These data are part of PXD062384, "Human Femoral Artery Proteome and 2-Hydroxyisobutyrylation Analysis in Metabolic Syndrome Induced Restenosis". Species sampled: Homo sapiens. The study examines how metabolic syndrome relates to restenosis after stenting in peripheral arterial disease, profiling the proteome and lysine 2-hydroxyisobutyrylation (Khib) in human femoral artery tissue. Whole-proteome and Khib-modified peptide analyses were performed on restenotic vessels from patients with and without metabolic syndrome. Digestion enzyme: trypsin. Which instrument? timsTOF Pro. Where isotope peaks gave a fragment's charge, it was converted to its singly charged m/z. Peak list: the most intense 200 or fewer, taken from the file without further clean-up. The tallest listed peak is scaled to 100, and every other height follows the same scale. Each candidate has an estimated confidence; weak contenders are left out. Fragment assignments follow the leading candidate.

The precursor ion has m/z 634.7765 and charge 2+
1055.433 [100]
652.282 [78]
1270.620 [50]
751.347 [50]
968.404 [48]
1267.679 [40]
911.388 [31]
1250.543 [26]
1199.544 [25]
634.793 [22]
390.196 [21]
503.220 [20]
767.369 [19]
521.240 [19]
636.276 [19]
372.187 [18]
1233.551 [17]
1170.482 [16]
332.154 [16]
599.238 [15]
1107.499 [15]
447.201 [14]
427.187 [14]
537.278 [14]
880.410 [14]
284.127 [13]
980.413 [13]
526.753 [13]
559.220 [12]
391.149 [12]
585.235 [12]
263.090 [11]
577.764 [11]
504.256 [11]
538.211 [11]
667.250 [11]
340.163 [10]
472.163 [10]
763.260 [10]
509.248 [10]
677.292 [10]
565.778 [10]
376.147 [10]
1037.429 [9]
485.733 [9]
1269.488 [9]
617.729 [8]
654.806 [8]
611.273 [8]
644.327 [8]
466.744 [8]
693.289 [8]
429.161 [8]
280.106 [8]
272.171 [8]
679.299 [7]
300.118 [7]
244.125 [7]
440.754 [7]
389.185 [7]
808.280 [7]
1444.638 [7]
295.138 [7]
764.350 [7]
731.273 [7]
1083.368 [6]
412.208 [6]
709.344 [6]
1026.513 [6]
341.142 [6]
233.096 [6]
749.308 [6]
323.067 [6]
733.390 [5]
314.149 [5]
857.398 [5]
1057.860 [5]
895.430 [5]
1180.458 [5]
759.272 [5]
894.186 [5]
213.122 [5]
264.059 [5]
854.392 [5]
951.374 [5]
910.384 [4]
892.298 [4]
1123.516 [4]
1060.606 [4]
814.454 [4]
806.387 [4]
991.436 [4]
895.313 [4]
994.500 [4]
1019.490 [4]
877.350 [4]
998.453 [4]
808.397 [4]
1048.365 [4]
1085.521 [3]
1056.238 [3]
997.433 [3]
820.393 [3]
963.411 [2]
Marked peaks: y3 +ENK = 390.196, y4 +M = 521.240, y5 +M = 652.282, y6 +V = 751.347, y7 +C(cam) = 911.388, y8 +G = 968.404, y9 +S = 1055.433, y10^2 +N = 585.235, y2-17 = 244.125, y3-18 = 372.187, y4-18 = 503.220, y8-17 = 951.374, y9-18 = 1037.429, b3-17 = 284.127, b4-18 = 340.163, b4-17 = 341.142, b7-17 = 731.273, internal C(cam)VM = 391.149
Candidates, best first:
1. VNSGC(cam)VMMENK (99%)
Mods: carbamidomethylation on C5
Share of listed intensity explained: 37%
Cleavages seen: 8 of 10
Protein match: Microtubule-actin cross-linking factor 1, isoforms 1/2/3/4/5 (MACF1, Q9UPN3)
Residues: 5112-5122
Observed mass: 1267.538 Da